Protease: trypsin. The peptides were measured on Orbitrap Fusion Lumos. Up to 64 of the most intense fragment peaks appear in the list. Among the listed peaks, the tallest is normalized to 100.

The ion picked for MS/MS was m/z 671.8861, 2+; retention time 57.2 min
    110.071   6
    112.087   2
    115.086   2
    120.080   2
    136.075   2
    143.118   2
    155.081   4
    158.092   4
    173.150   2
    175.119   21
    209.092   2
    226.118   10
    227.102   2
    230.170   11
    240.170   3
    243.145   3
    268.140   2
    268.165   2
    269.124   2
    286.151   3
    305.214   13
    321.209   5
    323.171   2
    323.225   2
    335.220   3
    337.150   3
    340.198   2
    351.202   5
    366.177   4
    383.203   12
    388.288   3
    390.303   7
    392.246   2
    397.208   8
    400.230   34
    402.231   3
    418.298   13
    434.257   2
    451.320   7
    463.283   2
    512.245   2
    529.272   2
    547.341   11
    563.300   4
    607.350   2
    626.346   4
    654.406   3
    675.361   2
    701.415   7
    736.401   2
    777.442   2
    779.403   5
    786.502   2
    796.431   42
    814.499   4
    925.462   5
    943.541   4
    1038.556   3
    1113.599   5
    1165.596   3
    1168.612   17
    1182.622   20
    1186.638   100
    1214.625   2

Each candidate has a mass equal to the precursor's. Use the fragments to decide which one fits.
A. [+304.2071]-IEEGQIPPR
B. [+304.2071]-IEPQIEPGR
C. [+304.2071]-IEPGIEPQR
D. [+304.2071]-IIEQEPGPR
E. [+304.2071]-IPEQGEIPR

C: [+304.2071]-IEPGIEPQR. The b and y ions that match come to 5 for A, 5 for B, 9 for C, 3 for D and 3 for E.

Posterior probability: 0.99
Fragment matches: immonium R-NH3 112.087, y1-NH3 158.092, y1 175.119, internal PGI 268.165, y2-NH3 286.151, cleaved tag 305.214, y3-NH3 383.203, a1 390.303, internal EPGI 397.208, y3 400.230, b1 418.298, y4-NH3 512.245, y4 529.272, b2 547.341, b4 701.415, y7-NH3 779.403, a5 786.502, y7 796.431, b5 814.499, b6 943.541